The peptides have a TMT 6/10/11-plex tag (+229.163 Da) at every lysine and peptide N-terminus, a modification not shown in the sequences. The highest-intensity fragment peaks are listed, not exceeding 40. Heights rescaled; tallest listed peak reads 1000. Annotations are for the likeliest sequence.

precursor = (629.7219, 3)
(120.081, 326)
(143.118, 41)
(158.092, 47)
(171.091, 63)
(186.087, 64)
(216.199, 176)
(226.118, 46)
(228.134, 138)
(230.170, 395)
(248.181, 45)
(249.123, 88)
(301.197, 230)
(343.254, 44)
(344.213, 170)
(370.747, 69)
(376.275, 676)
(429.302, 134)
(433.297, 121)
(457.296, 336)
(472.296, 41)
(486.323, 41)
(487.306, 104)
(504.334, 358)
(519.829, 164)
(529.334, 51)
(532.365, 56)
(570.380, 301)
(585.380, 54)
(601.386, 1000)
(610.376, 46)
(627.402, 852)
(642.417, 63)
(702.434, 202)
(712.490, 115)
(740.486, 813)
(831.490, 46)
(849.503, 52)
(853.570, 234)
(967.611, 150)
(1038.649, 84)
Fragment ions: 376.275: y1 +K; 504.334: y2 +Q; 601.386: y3 +P; 301.197: y3(2+); 702.434: y4 +T; 849.503: y5 +F; 344.213: b1 +N; 457.296: b2 +I; 570.380: b3 +I; 627.402: b4 +G; 740.486: b5 +L; 853.570: b6 +L; 967.611: b7 +N; 1038.649: b8 +A; 486.323: y2-H2O; 487.306: y2-NH3; 831.490: y5-H2O; 610.376: b4-NH3; 429.302: a2; 712.490: a5; 158.092: internal NA-CO; 186.087: internal NA; 226.118: internal PQ; 228.134: internal LN; 249.123: internal FT; 120.081: Imm-F; 230.170: intact tag
Best hit: NIIGLLNAFTPQK
Assignment confidence: very high, 99%
Also possible: -
Chemical formula: C82[13C]8H149N19[15N]2O22
Precursor mass error: +2.3 ppm
Intensity explained: 88%
Bonds covered: 12 of 12

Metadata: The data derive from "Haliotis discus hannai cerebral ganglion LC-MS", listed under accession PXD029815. The sample is from Haliotis discus hannai. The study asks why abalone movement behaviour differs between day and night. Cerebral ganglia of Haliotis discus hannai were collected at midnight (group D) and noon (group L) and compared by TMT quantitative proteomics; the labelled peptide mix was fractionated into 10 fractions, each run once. Recorded for this sample: run type: fraction series; material: cerebral ganglion; time of day: 00:00 (group D) and 12:00 (group L) mixed in TMT set. The digesting enzyme was trypsin. The measurements used LTQ FT as the mass spectrometer and HCD for fragmentation.